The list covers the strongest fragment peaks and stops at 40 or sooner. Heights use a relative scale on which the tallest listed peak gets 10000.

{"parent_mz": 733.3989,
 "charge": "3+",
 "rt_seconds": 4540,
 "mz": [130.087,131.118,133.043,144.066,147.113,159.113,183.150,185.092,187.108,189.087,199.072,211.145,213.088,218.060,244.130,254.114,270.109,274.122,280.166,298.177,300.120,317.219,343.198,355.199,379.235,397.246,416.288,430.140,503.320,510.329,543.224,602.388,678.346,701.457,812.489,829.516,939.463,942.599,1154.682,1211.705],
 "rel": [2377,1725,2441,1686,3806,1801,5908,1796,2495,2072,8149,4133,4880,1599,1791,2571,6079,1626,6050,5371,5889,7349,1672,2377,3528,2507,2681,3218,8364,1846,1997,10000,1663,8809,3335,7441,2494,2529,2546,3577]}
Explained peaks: y1-NH3+ = 130.087; imm. C(cam) = 133.043; y1+ = 147.113; y3++ = 159.113; int. PL-CO = 183.150; int. PD-CO = 185.092; int. SV = 187.108; a2+ = 189.087; b2-H2O+ = 199.072; int. PL = 211.145; int. PD = 213.088; int. C(cam)G = 218.060; int. SVG = 244.130; int. GPD = 270.109; int. LC(cam) = 274.122; int. PLS-H2O = 280.166; int. PLS = 298.177; b3-H2O+ = 300.120; y3+ = 317.219; int. VSVG = 343.198; int. PLSV = 397.246; y4+ = 416.288; int. C(cam)GPD = 430.140; y5+ = 503.320; int. PLSVL = 510.329; y6+ = 602.388; y7+ = 701.457; y8-NH3+ = 812.489; y8+ = 829.516; y9+ = 942.599; y11+ = 1154.682; y12+ = 1211.705
Suggested sequence: DTTPLSVLC(cam)GPDIQVVSVGIK
Reliability: 0.99
Modifications: carbamidomethylation on C9; Error: +3.8 ppm; Backbone bonds with an ion: 10 of 20; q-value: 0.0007; Taxon: Equus caballus

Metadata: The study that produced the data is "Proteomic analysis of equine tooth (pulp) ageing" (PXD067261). The material is from Equus caballus. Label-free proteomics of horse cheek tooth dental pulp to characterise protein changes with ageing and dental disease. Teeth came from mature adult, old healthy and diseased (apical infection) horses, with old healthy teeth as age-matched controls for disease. Sample details: material: dental pulp of cheek tooth; extract: guanidine hydrochloride extract. Protease used: trypsin. The mass spectrometer was Q Exactive HF.